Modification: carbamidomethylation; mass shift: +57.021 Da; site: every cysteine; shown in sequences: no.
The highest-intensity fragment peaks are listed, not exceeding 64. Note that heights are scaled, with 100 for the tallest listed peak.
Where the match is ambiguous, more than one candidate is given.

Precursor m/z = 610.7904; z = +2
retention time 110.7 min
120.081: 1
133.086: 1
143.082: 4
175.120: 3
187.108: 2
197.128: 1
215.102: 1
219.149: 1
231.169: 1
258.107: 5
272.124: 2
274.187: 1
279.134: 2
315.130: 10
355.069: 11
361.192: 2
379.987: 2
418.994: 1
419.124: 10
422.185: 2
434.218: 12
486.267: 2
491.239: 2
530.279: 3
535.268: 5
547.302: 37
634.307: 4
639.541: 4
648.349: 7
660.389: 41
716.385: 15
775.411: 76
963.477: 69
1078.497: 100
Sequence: (+43.01)-VDGMDILCVR, strong
Monoisotopic mass: 1219.5689 Da | Matched intensity: 84% | Protein match: Pyruvate dehydrogenase E1 component subunit alpha, somatic form, mitochondrial (PDHA1, P08559) | Neutral mass: 1219.566 Da | Order not fixed by the main ion series: none
Explained peaks:
ion	m/z
b1	143.082
y1	175.120
b2	258.107
y2	274.187
b3	315.130
DGMD internal	419.124
y3	434.218
y4-NH3	530.279
y4	547.302
y5	660.389
y6	775.411
y8	963.477
y9	1078.497

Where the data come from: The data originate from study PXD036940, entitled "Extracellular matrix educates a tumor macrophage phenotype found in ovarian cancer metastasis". This sample is of Homo sapiens origin. Experimental condition: clinical group: ovarian cancer metastasis; extract: ECM enrichment, urea solubilization, trypsin digest. Proteins were cut into peptides with trypsin. Measurements were performed with Q Exactive as the instrument.